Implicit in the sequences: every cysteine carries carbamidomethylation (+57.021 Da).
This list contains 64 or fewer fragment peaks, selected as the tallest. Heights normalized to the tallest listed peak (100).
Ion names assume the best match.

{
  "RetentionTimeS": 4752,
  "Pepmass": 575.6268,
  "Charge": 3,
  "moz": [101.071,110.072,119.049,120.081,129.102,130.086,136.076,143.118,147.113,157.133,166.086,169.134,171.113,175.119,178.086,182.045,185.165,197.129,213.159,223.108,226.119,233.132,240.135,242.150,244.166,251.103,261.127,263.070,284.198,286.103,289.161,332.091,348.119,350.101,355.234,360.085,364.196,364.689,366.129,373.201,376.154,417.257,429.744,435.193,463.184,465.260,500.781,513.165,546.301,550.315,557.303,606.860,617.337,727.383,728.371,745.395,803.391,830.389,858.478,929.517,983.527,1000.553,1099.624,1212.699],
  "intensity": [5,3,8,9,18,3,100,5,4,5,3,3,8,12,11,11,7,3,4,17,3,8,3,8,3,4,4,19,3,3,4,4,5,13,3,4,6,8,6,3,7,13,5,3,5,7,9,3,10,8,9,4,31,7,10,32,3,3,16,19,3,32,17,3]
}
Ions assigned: immonium Y (136.076), y6 (745.395), y9 (1000.553), y5 (617.337), y8 (929.517), internal-DM(+15.99) (263.070), a2 (223.108), y10 (1099.624), y7 (858.478), y3 (417.257), internal-SDM(+15.99) (350.101), y1 (175.119), y4 (546.301), y6-NH3 (728.371), y9^2+ (500.781), internal-IQ (242.150), y6-NH3^2+ (364.689), y10^2+ (550.315), internal-VA (171.113), internal-M(+15.99)I-CO (233.132), internal-IV-CO (185.165), y6-H2O (727.383), y8^2+ (465.260), internal-DM(+15.99)I (376.154), y6-H2O^2+ (364.196), b3 (366.129), y7^2+ (429.744), internal-SDM(+15.99)I (463.184), internal-VA-CO (143.118), b3-H2O (348.119), immonium Q (101.071), b2 (251.103), internal-IV (213.159), internal-SDM(+15.99)-H2O (332.091), internal-M(+15.99)I (261.127), y2 (289.161), y11^2+ (606.860), y9-NH3 (983.527), internal-IVAA (355.234), internal-IVA (284.198), y6^2+ (373.201), b4 (513.165), b8-CH4SO (803.391), y11 (1212.699)
ID: YSDM(+15.99)IVAAIQAEKNR
ID confidence: confident, 99%
PTMs: oxidation on M4
Monoisotopic mass: 1723.8563 Da
Error: +1.3 ppm
Share of listed intensity explained: 82%
Protein match: Histone H1.0 (H1-0, P07305)
Protein's organism: Homo sapiens
Neutral mass: 1723.859 Da
Stretches of unproven order: Y1-S2

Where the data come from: The sample was prepared from Homo sapiens. Proteome profiling of primary human dermal fibroblasts and endothelial cells stimulated with interleukin 1-beta, fractionated into secreted, cytoplasmic and nuclear proteins, to define cell type-specific inflammatory signatures. This dataset holds the nuclear protein fraction of stimulated fibroblasts only. Sample details: material: fibroblast cells; treatment: interleukin 1-beta; extract: nuclear protein fraction; method: data-dependent LC-MS/MS, Q Exactive, label-free. Proteolysis: trypsin. Fragmentation was done with HCD.